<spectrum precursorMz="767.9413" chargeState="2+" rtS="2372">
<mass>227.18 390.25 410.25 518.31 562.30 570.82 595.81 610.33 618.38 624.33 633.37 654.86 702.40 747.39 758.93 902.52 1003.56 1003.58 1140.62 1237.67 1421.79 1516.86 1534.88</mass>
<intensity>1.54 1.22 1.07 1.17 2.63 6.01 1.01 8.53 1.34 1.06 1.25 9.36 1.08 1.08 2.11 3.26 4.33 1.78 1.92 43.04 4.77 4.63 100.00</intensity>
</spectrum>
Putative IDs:
* ILAPHTDAVVMLVR | 0.99
Modified residues: none | Elemental formula: C69H119N19O18S | Calculated mass: 1533.8701 Da | Error: -1.3 ppm | From protein: non-specific protein-tyrosine kinase (CCNA_00163, A0A0H3C4L4) | Location: 669-682
Assignments: 227.18 = b2; 518.31 = y4; 562.30 = y10-NH3++; 570.82 = y10++; 610.33 = y11-H2O++; 633.37 = b6; 654.86 = y12++; 702.40 = y13-H2O++; 758.93 = precursor-H2O++; 902.52 = y8; 1003.56 = y9; 1140.62 = y10; 1237.67 = y11; 1421.79 = y13; 1534.88 = precursor

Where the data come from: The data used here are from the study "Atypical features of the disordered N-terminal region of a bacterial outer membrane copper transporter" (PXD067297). The analysed material came from Caulobacter vibrioides NA1000. The sample: strain: NA1000; medium: PYE. Protein cleavage by trypsin. Spectra were acquired on timsTOF Pro.